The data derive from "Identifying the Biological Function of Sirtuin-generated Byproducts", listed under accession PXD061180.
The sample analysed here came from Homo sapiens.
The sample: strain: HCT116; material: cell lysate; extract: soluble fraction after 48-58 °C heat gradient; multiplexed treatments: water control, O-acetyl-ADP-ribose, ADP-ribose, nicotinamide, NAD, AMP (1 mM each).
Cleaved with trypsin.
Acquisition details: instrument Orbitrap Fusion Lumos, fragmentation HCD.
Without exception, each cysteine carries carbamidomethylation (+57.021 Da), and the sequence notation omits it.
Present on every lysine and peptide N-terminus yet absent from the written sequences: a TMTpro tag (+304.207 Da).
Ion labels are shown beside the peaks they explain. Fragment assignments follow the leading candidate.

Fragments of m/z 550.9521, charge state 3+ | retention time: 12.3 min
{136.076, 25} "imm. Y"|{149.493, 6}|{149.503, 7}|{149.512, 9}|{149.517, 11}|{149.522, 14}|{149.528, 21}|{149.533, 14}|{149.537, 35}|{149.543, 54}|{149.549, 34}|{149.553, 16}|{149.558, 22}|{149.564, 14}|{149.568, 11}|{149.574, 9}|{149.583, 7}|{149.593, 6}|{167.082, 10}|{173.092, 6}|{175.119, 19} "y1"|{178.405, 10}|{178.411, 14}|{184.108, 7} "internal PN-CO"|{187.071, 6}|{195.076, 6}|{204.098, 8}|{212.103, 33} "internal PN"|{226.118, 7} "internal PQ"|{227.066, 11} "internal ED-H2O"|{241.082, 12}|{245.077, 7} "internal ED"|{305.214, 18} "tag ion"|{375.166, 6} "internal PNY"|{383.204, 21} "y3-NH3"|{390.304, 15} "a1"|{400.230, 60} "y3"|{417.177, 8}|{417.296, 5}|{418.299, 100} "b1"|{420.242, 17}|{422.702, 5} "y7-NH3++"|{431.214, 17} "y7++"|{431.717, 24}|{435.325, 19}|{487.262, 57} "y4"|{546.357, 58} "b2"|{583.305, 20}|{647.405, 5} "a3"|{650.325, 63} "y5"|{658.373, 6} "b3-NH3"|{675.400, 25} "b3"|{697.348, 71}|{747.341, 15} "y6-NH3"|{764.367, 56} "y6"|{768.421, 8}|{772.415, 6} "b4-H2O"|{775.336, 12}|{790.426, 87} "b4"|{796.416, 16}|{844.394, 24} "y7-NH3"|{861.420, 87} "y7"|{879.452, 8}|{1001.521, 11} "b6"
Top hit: LQEDPNYSPQR
Reliability: 99%
Other contenders: -
Mods: only the fixed ones
Chemical formula: C65[13C]7H112N18[15N]2O24
Monoisotopic mass: 1649.8334 Da
Explained intensity: 60%
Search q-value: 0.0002
From protein: Large proline-rich protein BAG6 (BAG6, P46379)
Protein positions: 1110-1120
Observed mass: 1649.834 Da
Residues whose order the peaks leave open: P9-Q10